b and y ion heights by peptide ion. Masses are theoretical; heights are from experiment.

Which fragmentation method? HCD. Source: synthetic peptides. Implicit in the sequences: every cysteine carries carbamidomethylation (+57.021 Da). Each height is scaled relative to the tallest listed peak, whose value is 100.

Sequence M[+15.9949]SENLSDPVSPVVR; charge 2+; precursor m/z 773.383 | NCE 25
175.1190 = 7 "y1"
235.0747 = 17 "b2"
274.1874 = 3 "y2"
364.1173 = 14 "b3"
470.3085 = 29 "y4"
478.1602 = 16 "b4"
557.3406 = 30 "y5"
591.2443 = 43 "b5"
656.4090 = 2 "y6"
678.2763 = 8 "b6"
753.4617 = 100 "y7"
793.3033 = 23 "b7"
868.4887 = 32 "y8"
955.5208 = 77 "y9"
989.4244 = 7 "b9"
1068.6047 = 18 "y10"
1076.4564 = 7 "b10"
1182.6477 = 24 "y11"
1311.6903 = 7 "y12"
1371.6461 = 2 "b13"
1398.7223 = 3 "y13"

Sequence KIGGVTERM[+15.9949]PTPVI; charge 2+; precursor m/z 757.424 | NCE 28
242.1863 = 30 "b2"
328.2231 = 80 "y3"
455.2976 = 20 "b5"
526.3235 = 10 "y5"
593.8161 = 60 "b11++"
642.3425 = 20 "b12++"
691.8766 = 100 "b13++"
829.4600 = 10 "y7"
1059.5503 = 30 "y9"
1186.6249 = 20 "b11"
1272.6616 = 50 "y12"
1385.7457 = 10 "y13"

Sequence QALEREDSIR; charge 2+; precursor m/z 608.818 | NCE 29
175.1190 = 47 "y1"
200.1030 = 4 "b2"
288.2030 = 3 "y2"
375.2350 = 100 "y3"
388.2065 = 38 "y6++"
490.2620 = 16 "y4"
544.7884 = 3 "y9++"
598.3307 = 4 "b5"
619.3046 = 9 "y5"
727.3734 = 4 "b6"
842.4003 = 70 "b7"
929.4323 = 13 "b8"
1042.5164 = 25 "b9"

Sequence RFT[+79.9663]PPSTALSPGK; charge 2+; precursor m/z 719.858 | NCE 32
147.1128 = 16 "y1"
204.1343 = 10 "y2"
301.1870 = 88 "y3"
304.1768 = 10 "b2"
388.2191 = 42 "y4"
857.4727 = 4 "y9"
938.4131 = 11 "b8"
954.5255 = 100 "y10"
1051.4972 = 13 "b9"
1138.5293 = 13 "b10"

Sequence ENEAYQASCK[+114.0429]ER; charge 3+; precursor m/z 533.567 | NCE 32
175.1190 = 15 "y1"
244.0928 = 15 "b2"
273.6534 = 1 "y3++"
304.1616 = 22 "y2"
353.6687 = 14 "y4++"
373.1354 = 6 "b3"
397.1847 = 21 "y5++"
432.7032 = 11 "y6++"
444.1725 = 8 "b4"
496.7325 = 12 "y7++"
546.2994 = 33 "y3"
578.2642 = 22 "y8++"
607.2358 = 7 "b5"
613.7828 = 6 "y9++"
678.3041 = 2 "y10++"
706.3301 = 48 "y4"
735.2944 = 3 "b6"
793.3621 = 87 "y5"
864.3992 = 100 "y6"
992.4578 = 21 "y7"
1155.5211 = 3 "y8"
1226.5582 = 1 "y9"